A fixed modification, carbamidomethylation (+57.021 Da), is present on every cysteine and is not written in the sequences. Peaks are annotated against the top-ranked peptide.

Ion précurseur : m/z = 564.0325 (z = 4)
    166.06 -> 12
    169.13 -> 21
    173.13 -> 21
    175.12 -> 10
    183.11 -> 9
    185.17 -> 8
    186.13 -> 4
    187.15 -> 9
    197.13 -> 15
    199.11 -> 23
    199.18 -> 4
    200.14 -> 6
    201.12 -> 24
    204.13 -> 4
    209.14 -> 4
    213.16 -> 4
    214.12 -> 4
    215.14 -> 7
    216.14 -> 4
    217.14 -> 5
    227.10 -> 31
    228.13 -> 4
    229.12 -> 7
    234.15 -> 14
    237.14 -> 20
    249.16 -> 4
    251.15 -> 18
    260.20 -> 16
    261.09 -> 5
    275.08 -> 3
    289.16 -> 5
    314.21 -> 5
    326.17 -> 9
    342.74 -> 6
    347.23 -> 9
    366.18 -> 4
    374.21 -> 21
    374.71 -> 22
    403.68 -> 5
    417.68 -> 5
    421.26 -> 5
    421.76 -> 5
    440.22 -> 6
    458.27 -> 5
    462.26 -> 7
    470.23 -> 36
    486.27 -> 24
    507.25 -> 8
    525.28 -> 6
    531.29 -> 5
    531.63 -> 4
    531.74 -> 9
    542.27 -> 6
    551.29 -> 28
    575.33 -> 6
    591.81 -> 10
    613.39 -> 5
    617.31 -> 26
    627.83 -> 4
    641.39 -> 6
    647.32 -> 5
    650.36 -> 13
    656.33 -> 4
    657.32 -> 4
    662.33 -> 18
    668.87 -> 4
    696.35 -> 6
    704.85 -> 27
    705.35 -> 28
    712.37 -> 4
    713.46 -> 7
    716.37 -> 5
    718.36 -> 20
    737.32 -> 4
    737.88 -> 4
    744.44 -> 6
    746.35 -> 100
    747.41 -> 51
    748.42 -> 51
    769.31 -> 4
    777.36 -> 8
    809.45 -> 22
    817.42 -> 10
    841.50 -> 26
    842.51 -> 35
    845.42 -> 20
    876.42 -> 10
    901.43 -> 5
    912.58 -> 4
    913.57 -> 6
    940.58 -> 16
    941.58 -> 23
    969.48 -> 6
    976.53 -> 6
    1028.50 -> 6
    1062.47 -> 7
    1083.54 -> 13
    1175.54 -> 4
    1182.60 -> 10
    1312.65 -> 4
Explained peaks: 216.14 (y2-H2O) | 234.15 (y2) | 326.17 (EVP internal) | 347.23 (y3) | 366.18 (HID internal) | 440.22 (PEVN internal) | 458.27 (a4) | 462.26 (y4) | 470.23 (y12+++) | 486.27 (b4) | 542.27 (y9++) | 591.81 (y10++) | 617.31 (b5) | 647.32 (y11-H2O++) | 656.33 (y11++) | 696.35 (y12-NH3++) | 704.85 (y12++) | 705.35 (y12++ isotope) | 718.36 (a6) | 746.35 (b6) | 809.45 (y7) | 817.42 (a7) | 845.42 (b7) | 969.48 (y8) | 1083.54 (y9) | 1182.60 (y10)
Match: RESIMEVPEVNCPHIDISK
How sure: 99%
Elemental formula: C95H157N27O32S2
Calculated mass: 2252.0929 Da
Matched intensity: 35%
Cleavages seen: 12 of 18
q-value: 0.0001
Measured neutral mass: 2252.101 Da

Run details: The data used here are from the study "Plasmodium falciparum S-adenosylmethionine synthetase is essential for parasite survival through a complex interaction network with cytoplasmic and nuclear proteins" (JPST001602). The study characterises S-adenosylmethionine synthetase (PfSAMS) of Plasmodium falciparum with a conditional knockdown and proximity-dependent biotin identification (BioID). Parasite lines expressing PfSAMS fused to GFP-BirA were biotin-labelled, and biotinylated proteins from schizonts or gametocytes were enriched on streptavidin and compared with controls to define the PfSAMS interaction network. Sample details: organism: Plasmodium falciparum; strain: NF54; extract: streptavidin pull-down of biotinylated proteins; method: nanoLC-MS/MS Orbitrap Exploris 480 DDA positive mode. Protease for the digest: trypsin. The spectra were recorded with HCD fragmentation.